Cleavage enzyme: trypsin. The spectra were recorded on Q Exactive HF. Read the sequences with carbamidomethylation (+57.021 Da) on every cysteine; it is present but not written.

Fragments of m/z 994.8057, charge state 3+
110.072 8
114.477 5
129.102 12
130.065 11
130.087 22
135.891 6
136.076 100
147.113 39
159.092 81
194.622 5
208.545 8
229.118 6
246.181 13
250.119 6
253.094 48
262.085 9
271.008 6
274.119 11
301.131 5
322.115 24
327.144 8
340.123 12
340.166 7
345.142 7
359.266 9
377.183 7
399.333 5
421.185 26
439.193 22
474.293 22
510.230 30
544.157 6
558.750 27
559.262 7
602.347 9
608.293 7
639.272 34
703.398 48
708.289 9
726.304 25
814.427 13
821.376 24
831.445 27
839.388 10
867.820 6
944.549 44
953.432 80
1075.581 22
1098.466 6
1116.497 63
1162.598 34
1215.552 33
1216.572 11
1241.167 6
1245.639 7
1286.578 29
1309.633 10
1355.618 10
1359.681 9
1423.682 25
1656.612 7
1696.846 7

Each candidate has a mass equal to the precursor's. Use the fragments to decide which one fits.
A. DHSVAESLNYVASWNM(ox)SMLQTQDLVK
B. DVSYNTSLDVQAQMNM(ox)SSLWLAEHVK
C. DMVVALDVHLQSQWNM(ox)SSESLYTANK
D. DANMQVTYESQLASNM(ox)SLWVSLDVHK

Which one? A, DHSVAESLNYVASWNM(ox)SMLQTQDLVK. Matched b and y fragment ions: 25 for A, 2 for B, 1 for C and 1 for D.

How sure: 99%
Marked peaks: y1 (147.113); y2 (246.181); y3 (359.266); y4 (474.293); y5 (602.347); y6 (703.398); y7 (831.445); y8 (944.549); y9 (1075.581); y10 (1162.598); y11 (1309.633); y12 (1423.682); b2 (253.094); b3 (340.123); b4 (439.193); b5 (510.230); b6 (639.272); b7 (726.304); b8 (839.388); b9 (953.432); b10 (1116.497); b10++ (558.750); b11 (1215.552); b11++ (608.293); b12 (1286.578); y1-H2O (129.102); y1-NH3 (130.087); y7-NH3 (814.427); b3-H2O (322.115); b4-H2O (421.185); b7-H2O (708.289); b8-H2O (821.376); b10-H2O (1098.466); b13-H2O (1355.618); DL internal (229.118); NM(ox) internal (262.085); SW internal (274.119); WN internal (301.131); TQD internal (345.142); NYV internal (377.183); Imm-H (110.072); Imm-Y (136.076); Imm-W (159.092)